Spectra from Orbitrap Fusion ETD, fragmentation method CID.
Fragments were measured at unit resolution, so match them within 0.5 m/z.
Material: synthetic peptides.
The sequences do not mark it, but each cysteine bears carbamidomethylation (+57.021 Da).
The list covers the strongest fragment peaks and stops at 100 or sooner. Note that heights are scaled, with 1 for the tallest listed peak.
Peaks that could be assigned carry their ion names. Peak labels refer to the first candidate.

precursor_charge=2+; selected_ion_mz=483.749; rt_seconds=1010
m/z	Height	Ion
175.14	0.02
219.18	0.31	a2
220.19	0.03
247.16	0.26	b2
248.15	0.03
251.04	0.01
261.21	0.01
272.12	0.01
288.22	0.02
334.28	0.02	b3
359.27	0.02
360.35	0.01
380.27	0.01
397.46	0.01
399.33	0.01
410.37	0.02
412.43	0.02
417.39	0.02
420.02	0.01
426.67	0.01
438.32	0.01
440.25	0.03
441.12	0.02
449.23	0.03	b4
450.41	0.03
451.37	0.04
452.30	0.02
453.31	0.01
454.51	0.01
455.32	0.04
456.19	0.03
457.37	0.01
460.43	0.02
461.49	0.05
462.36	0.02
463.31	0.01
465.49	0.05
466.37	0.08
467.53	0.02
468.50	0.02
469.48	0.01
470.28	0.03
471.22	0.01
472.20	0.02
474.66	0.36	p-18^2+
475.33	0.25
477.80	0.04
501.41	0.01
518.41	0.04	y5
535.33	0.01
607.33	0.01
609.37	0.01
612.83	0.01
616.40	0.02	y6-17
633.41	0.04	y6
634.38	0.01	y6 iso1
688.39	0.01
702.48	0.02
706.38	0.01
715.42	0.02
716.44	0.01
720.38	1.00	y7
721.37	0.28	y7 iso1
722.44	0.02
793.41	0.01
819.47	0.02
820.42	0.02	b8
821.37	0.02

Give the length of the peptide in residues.
Number of residues: 9.

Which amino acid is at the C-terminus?
Residue: lysine (K).

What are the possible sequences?
FVSDGTVNK
ID confidence: probable, 90%
Lower-ranked matches: FVSDGSINK (outside chance, 10%)
Another sequence also explains some of the peaks.